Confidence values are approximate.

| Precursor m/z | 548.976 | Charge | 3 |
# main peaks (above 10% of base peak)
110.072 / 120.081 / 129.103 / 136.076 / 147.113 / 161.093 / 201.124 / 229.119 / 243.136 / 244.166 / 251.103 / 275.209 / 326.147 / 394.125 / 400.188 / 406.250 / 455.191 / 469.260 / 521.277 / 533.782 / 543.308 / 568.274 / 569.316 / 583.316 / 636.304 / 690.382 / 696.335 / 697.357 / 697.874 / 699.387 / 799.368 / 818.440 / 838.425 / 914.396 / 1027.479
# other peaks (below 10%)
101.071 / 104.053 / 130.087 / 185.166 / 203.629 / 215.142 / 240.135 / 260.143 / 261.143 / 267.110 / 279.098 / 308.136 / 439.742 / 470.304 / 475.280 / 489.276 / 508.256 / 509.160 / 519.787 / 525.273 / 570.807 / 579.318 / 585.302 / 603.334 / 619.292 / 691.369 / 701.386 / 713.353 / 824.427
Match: RVGMVFQKPNPFPK
Match confidence: 0.99
Other possibilities: none in contention
Chemical formula: C77H121N21O17S | Theoretical neutral mass: 1643.8970 Da | Explained intensity: 25% | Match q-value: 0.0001 | Source protein: Phosphate import ATP-binding protein PstB (pstB, Q72D46) | Neutral mass: 1643.906 Da | Order not fixed by the main ion series: R1-V5, P9-N10, P11-F12
Explained peaks: 129.103 y(1)-H2O; 699.387 y(6); 543.308 b(5); 244.166 y(2); 120.081 b(2)-NH3^2; 818.440 b(7); 147.113 y(1); 690.382 b(6); 579.318 b(10)^2; 104.053 imm(M); 130.087 y(1)-NH3; 701.386 b(12)^2; 570.807 b(10)-NH3^2; 101.071 imm(Q); 585.302 y(5)-NH3
Likely interfering peptide: TSHELQKIEVIDYDDMKK [z=4] - 275.209 y(2); 326.147 b(3); 406.250 y(3); 455.191 b(4); 521.277 y(4); 568.274 b(5); 636.304 y(5); 696.335 b(6); 799.368 y(6); 824.427 b(7); 914.396 y(7); 1027.479 y(8)

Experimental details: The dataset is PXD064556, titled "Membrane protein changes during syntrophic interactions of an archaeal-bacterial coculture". Species listed for the study: Nitratidesulfovibrio vulgaris str. Hildenborough and Methanococcus maripaludis S2. Recorded for this sample: material: whole cells; medium: CCMA medium, anaerobic, 37 °C; time: stationary phase. The protease here was trypsin. Acquisition: HCD on Orbitrap Exploris 480.